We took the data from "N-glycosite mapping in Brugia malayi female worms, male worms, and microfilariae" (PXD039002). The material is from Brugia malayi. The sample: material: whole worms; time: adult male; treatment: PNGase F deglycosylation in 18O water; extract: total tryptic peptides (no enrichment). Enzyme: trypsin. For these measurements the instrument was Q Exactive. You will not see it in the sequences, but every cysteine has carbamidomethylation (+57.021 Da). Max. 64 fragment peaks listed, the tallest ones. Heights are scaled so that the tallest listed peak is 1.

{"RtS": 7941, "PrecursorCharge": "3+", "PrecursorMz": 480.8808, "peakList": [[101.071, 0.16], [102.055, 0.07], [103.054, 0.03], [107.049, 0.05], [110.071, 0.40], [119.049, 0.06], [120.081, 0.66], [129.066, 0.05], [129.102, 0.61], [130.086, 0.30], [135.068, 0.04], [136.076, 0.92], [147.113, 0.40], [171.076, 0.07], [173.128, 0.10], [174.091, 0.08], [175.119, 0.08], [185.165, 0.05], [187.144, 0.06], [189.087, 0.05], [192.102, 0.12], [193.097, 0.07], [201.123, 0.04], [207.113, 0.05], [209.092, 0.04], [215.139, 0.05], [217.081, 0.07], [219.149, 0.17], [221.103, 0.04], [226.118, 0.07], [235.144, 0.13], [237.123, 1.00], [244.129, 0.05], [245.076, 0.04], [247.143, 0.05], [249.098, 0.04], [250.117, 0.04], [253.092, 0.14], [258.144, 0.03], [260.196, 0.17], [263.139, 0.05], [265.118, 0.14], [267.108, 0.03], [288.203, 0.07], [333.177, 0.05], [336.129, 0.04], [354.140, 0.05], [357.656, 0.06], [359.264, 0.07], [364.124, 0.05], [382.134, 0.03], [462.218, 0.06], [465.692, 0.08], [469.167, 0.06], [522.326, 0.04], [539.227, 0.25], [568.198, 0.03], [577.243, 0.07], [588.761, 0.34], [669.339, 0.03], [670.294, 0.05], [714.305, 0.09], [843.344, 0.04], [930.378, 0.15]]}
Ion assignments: {"147.113": "y1", "333.177": "y3", "462.218": "y4", "577.243": "y5", "714.305": "y6", "357.656": "y6++", "843.344": "y7", "930.378": "y8", "465.692": "y8++", "539.227": "y9++", "588.761": "y10++", "670.294": "y11++", "265.118": "b2", "129.102": "y1-H2O", "130.086": "y1-NH3", "258.144": "y2-H2O", "237.123": "a2", "189.087": "int. SE-CO", "217.081": "int. SE", "219.149": "int. VF-CO", "235.144": "int. YV-CO", "245.076": "int. DE", "247.143": "int. VF", "249.098": "int. EH-H2O", "253.092": "int. HD", "263.139": "int. YV", "267.108": "int. EH", "336.129": "int. SEH-H2O", "354.140": "int. SEH", "364.124": "int. EHD-H2O", "382.134": "int. EHD", "469.167": "int. SEHD", "102.055": "Imm-E", "110.071": "Imm-H", "120.081": "Imm-F", "136.076": "Imm-Y"}
Ranking:
1) TYVFSEHDEGEK	0.99
Elemental formula: C63H89N15O24 | Calculated monoisotopic mass: 1439.6205 Da | Mass error: +0.1 ppm | Explained intensity: 79% | Bonds covered: 10 of 11 | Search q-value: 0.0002 | Residues whose order the peaks leave open: G10-E11